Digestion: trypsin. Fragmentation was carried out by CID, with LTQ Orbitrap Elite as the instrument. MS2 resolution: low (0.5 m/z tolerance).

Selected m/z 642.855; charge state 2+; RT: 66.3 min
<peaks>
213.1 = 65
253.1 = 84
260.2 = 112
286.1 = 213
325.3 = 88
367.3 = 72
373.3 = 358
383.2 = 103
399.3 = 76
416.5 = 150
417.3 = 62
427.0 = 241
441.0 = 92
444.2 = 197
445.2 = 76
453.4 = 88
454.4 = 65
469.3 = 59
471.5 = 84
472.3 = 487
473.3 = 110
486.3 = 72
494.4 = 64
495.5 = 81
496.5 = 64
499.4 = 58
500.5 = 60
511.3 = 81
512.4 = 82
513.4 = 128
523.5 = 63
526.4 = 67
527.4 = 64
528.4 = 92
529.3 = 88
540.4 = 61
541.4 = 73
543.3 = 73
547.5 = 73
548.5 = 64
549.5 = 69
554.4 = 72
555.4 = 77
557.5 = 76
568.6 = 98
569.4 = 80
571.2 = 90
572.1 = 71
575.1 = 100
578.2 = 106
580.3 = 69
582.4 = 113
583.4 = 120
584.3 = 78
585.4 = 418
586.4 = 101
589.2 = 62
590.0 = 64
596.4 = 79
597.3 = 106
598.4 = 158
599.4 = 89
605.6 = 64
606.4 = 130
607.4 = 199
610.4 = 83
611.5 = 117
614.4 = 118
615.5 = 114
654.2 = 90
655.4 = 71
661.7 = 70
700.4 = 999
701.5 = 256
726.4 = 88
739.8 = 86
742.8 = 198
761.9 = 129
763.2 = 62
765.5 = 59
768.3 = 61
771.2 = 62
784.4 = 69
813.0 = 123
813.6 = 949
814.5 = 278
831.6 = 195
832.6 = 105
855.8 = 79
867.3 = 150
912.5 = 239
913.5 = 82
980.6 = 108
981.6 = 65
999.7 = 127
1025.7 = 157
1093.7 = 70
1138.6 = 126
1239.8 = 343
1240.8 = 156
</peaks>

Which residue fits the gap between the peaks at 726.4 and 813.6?
The gap is 87.2, which matches serine (S), residue mass 87.0.

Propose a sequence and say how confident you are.
ERWSPQQLLK
Conf.: 99%
Runners-up: none

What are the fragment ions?
y(2): 260.2
y(3): 373.3
y(6): 726.4
y(7): 813.6
y(8): 999.7
y(8)^2: 500.5
b(2): 286.1
b(3): 472.3
b(6): 784.4
b(7): 912.5
b(8): 1025.7
b(9): 1138.6
b(4)-18: 541.4
a(3): 444.2
b(3) M+1: 473.3
y(7) M+1: 814.5
b(7) M+1: 913.5

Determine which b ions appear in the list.
b2, b3, b6, b7, b8 and b9.

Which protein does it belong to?
eIF-2-alpha kinase GCN2 (EIF2AK4, Q9P2K8), residues 526 to 535.

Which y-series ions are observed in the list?
y2, y3, y6, y7 and y8.

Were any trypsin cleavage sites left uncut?
Yes: after R2 (1 in all).